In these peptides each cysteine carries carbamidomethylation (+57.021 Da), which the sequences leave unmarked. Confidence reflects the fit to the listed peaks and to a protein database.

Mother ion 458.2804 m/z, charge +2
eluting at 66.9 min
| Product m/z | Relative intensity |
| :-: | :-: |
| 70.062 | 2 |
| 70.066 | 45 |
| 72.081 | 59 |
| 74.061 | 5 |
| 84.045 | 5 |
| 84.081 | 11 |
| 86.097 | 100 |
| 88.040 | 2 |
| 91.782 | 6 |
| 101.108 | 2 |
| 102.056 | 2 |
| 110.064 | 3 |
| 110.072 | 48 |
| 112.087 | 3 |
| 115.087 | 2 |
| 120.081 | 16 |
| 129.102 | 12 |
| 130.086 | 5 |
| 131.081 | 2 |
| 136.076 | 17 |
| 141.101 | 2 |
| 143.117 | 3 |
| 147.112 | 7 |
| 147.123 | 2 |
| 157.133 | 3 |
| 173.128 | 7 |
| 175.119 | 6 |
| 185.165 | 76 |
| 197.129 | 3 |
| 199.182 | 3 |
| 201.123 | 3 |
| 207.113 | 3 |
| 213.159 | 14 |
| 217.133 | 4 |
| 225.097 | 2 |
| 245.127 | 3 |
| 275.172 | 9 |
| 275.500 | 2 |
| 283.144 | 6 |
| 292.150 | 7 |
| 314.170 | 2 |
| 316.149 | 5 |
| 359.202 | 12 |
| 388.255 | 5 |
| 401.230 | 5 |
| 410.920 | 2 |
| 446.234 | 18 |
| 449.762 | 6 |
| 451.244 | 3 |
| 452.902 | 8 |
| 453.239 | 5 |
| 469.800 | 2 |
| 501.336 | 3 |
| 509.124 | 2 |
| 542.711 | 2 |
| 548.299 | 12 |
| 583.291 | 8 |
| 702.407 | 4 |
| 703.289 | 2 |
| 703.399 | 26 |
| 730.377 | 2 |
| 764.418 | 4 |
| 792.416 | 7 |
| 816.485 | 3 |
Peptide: VISDLLGAK
Assignment confidence: 0.99
Other candidates: none in contention
PTMs: none | Molecular formula: C41H74N10O13 | Precursor mass error: +2.8 ppm | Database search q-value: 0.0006 | Source protein: Rod cGMP-specific 3',5'-cyclic phosphodiesterase subunit alpha (Pde6a, P27664) | Position in protein: 32-40 | Neutral mass: 914.546 Da | Order not shown by the fragments: S3-D4, G7-A8
Fragment matches: 86.097: immonium L/I, 185.165: a2, 72.081: immonium V, 703.399: y7, 213.159: b2, 129.102: y1-H2O, 84.081: immonium K-NH3, 275.172: y3, 147.112: y1, 449.762: p-NH3^2+, 130.086: y1-NH3, 316.149: internal ISD, 388.255: y4, 501.336: y5, 816.485: y8, 201.123: y2-NH3, 88.040: immonium D, 101.108: immonium K
Probable second peptide in the scan: RPFFPFHSPSR, 3+, precursor 458.91. Ions: 175.119: y1, 359.202: y3, 401.230: b3, 446.234: y4, 548.299: b4, 583.291: y5, 792.416: b6

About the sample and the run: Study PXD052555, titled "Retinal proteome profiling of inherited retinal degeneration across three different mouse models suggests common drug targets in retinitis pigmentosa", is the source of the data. The sample derives from Mus musculus. Retinal proteomes of inherited retinal degeneration mouse models were compared with age- and sex-matched wild-type mice to find shared disease pathways and possible drug targets in retinitis pigmentosa. This set holds the rd10 cohort reared in darkness to postnatal day 28, then moved to cyclic light and sampled at postnatal day 38, with 6 rd10 and 6 wild-type retinas analysed by data-dependent acquisition. Frozen retinas ground in liquid nitrogen, lysed in SDC buffer, reduced with TCEP, alkylated with chloroacetamide, digested with Lys-C and trypsin, desalted on C18; label-free DDA LC-MS/MS on Q Exactive, MaxQuant/MaxLFQ quantification. Experimental condition: material: retina; genotype: wild type; health: healthy; time: postnatal day 38; setting: dark rearing to postnatal day 28, then cyclic light rearing for 9 days; sex: male. Enzyme used for proteolysis: trypsin. Precursors were fragmented using HCD; instrument: Q Exactive.